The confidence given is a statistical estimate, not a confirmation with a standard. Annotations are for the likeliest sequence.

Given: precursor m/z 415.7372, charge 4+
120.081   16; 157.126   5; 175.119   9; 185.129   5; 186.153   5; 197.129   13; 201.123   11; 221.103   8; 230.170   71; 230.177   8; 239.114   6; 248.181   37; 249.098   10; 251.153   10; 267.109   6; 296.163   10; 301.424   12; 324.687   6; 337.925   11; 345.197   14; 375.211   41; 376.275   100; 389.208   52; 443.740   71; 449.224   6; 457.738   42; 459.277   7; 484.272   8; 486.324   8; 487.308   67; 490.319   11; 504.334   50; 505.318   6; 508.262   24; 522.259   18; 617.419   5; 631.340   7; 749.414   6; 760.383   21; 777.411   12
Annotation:
imm(F): 120.081
cleaved tag: 230.170
int. EH-CO: 239.114
int. EH-H2O: 249.098
b2^2: 251.153
int. EH: 267.109
b3^2: 324.687
b1: 345.197
y1: 376.275
b4^2: 389.208
b5-NH3^2: 449.224
b5^2: 457.738
b2-NH3: 484.272
y2-H2O: 486.324
y2-NH3: 487.308
y2: 504.334
b6^2: 522.259
y3: 617.419
b3-NH3: 631.340
a4: 749.414
b4-NH3: 760.383
b4: 777.411
Candidate: [TMT6plex]-DRFEHELQK[TMT6plex] (0.99)
PTMs: a TMT 6/10/11-plex tag on the N-terminus and a TMT 6/10/11-plex tag on K9
Theoretical neutral mass: 1658.9146 Da
Organism: Mus musculus

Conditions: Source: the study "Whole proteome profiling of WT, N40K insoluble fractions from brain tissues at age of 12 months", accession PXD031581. organism=Mus musculus. Conditions of this sample: run type: fraction series; material: hippocampus; time: 12 months of age; extract: RIPA-insoluble fraction (8 M urea, 2% SDS); tmt mix: wild type and N40K transgenic; fraction: 33. Digestion of the proteins employed trypsin. MS2 spectra: HCD, acquired on Q Exactive HF.